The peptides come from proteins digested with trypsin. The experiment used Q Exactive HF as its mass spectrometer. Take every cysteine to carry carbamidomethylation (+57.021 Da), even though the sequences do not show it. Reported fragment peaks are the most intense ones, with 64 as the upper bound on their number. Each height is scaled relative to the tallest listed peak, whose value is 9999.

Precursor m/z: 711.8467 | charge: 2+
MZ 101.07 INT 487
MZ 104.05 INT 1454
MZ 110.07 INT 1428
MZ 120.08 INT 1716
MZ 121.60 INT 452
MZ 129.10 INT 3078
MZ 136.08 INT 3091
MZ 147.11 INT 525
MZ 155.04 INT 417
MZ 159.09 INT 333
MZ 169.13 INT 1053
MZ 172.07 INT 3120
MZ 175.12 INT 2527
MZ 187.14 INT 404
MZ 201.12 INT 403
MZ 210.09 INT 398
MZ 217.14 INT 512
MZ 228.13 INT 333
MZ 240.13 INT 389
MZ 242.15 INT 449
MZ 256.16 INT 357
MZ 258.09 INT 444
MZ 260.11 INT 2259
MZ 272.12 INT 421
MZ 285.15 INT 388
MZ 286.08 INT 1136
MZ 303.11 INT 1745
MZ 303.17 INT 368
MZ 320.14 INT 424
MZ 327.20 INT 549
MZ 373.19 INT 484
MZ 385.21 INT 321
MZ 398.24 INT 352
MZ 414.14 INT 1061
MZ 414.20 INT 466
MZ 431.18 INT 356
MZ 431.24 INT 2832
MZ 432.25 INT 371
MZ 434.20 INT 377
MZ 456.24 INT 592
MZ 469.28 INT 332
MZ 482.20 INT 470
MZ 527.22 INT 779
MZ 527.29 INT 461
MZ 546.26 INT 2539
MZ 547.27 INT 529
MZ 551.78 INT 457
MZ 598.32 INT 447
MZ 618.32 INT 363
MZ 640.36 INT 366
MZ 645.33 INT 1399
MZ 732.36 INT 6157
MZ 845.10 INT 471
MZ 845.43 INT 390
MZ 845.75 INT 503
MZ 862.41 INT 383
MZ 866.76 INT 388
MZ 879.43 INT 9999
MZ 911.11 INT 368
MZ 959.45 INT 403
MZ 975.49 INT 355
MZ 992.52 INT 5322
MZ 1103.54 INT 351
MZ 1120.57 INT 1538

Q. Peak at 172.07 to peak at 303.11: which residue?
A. The step is 131.04; methionine (M) has residue mass 131.04 and matches it.

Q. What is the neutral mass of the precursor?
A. Neutral mass: 1421.679 Da; formula: (m/z − 1.00728) × 2.

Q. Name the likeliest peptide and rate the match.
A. GNMQLFSVDQQR
Certainty: confident, 99%
Other contenders: nothing close

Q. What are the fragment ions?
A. 175.12 (y1 +R); 303.17 (y2 +Q); 431.24 (y3 +Q); 546.26 (y4 +D); 645.33 (y5 +V); 732.36 (y6 +S); 879.43 (y7 +F); 992.52 (y8 +L); 1120.57 (y9 +Q); 172.07 (b2 +GN); 303.11 (b3 +M); 414.20 (y3-NH3); 862.41 (y7-NH3); 975.49 (y8-NH3); 1103.54 (y9-NH3); 551.78 (y9-H2O²⁺); 155.04 (b2-NH3); 286.08 (b3-NH3); 414.14 (b4-NH3); 242.15 (internal QL); 260.11 (internal MQ); 373.19 (internal MQL); 101.07 (Q immonium); 104.05 (M immonium); 120.08 (F immonium)

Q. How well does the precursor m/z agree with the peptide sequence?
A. The error is +4.7 ppm relative to the theoretical m/z of 711.8434.